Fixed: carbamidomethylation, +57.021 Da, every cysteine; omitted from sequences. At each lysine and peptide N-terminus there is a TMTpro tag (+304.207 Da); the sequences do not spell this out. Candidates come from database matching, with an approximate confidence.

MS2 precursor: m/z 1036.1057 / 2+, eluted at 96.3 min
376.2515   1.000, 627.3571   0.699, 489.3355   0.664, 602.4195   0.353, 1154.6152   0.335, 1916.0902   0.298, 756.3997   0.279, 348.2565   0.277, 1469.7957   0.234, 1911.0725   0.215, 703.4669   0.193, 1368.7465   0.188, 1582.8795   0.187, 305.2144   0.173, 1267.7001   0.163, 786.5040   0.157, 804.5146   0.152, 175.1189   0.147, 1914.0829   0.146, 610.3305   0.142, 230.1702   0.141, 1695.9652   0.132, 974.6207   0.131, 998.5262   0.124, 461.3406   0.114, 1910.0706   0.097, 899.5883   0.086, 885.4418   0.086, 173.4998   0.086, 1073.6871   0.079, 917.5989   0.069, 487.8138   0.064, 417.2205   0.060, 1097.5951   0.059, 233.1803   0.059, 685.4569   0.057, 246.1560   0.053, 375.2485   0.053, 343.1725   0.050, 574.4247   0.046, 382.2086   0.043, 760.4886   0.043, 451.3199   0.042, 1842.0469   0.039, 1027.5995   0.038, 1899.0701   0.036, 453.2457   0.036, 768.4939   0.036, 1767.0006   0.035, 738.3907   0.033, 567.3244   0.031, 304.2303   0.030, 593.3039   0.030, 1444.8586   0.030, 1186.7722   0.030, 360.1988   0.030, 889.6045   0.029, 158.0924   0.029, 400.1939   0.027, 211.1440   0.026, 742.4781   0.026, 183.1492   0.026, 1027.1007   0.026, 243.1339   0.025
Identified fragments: y1 +R at 175.1189 | y2 +A at 246.1560 | y3 +N at 360.1988 | y4 +G at 417.2205 | y6 +PL at 627.3571 | y7 +E at 756.3997 | y8 +E at 885.4418 | y9 +L at 998.5262 | y10 +V at 1097.5951 | y11 +G at 1154.6152 | y12 +I at 1267.7001 | y13 +T at 1368.7465 | y14 +T at 1469.7957 | y15 +L at 1582.8795 | y16 +I at 1695.9652 | b1 +A at 376.2515 | b2 +I at 489.3355 | b3 +L at 602.4195 | b4 +T at 703.4669 | b5 +T at 804.5146 | b6 +I at 917.5989 | b7 +G at 974.6207 | b8 +V at 1073.6871 | b9 +L at 1186.7722 | b11 +EE at 1444.8586 | y1-NH3 at 158.0924 | y3-NH3 at 343.1725 | y4-NH3 at 400.1939 | y6-NH3 at 610.3305 | y7-H2O at 738.3907 | b4-H2O at 685.4569 | b5-H2O at 786.5040 | b6-H2O at 899.5883 | a1 at 348.2565 | a2 at 461.3406 | a3 at 574.4247 | a6 at 889.6045 | precursor-H2O++ at 1027.1007 | precursor-NH3++ at 1027.5995 | internal PL-CO at 183.1492 | internal PL at 211.1440 | internal LE at 243.1339 | internal PLGN at 382.2086 | internal PLGNA at 453.2457 | whole tag at 305.2144
Proposed sequence: AILTTIGVLEEPLGNAR
Probability correct: 99%
Other candidates: none
PTMs: only the fixed ones
Precursor error: -2.0 ppm
Protein: Protein phosphatase 6, regulatory subunit 2 (Ppp6r2, A0A0G2JV49)
Residues: 327-343
Precursor neutral mass: 2070.197 Da
Order taken from the database: P12-L13

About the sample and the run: Biological source: Rattus norvegicus. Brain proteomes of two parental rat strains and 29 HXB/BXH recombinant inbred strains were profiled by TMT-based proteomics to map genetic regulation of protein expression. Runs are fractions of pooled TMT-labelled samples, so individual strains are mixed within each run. The digestion used trypsin. Acquisition details: instrument Orbitrap Fusion, fragmentation HCD.